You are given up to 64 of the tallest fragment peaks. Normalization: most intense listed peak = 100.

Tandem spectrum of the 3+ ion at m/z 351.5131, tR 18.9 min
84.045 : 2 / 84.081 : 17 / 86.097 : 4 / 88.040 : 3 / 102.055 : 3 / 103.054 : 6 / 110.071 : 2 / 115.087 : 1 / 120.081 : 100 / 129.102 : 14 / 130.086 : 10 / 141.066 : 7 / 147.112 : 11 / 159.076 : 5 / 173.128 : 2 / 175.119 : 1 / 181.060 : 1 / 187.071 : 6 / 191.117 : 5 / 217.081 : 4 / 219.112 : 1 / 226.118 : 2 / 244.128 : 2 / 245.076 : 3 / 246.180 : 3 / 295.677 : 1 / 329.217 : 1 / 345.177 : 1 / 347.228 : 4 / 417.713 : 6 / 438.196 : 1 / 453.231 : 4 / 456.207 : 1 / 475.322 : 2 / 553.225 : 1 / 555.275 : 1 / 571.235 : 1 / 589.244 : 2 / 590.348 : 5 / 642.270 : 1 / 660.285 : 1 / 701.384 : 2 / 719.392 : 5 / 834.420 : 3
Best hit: FADEDKTVK
Est. probability: 0.99
Modified residues: none | Molecular formula: C46H73N11O17 | Monoisotopic mass: 1051.5186 Da | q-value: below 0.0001 | From protein: HSPA5 (MEDL_40066, A0A8S3T5E1) | Residues: 565-573 | Neutral mass: 1051.517 Da | Order not shown by the fragments: none
What each peak is:
m/z 120.081: imm F
m/z 84.081: imm K-NH3
m/z 129.102: y(1)-H2O
m/z 147.112: y(1)
m/z 130.086: y(1)-NH3
m/z 187.071: int AD
m/z 417.713: y(7)++
m/z 191.117: a(2)
m/z 159.076: int AD-CO
m/z 590.348: y(5)
m/z 719.392: y(6)
m/z 217.081: int DE-CO
m/z 347.228: y(3)
m/z 453.231: y(8)++
m/z 834.420: y(7)
m/z 245.076: int DE
m/z 246.180: y(2)
m/z 88.040: imm D
m/z 102.055: imm E
m/z 475.322: y(4)
m/z 244.128: int DK
m/z 701.384: y(6)-H2O
m/z 84.045: imm E-H2O
m/z 219.112: b(2)
m/z 295.677: y(5)++
m/z 329.217: y(3)-H2O
m/z 345.177: int DKT

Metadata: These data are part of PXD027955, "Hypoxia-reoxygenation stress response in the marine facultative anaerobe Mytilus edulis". Organism(s): Mytilus edulis. Digestive gland mitochondria; Pro-Q Diamond phosphoprotein enrichment; short SDS-PAGE, in-gel reduction, alkylation, trypsin digestion, StageTip cleanup; nano-LC reversed phase ESI-MS/MS on Q Exactive Plus, label-free. Sample details: material: digestive gland mitochondria; extract: phosphoprotein enrichment; treatment: normoxic control. The protease used was trypsin.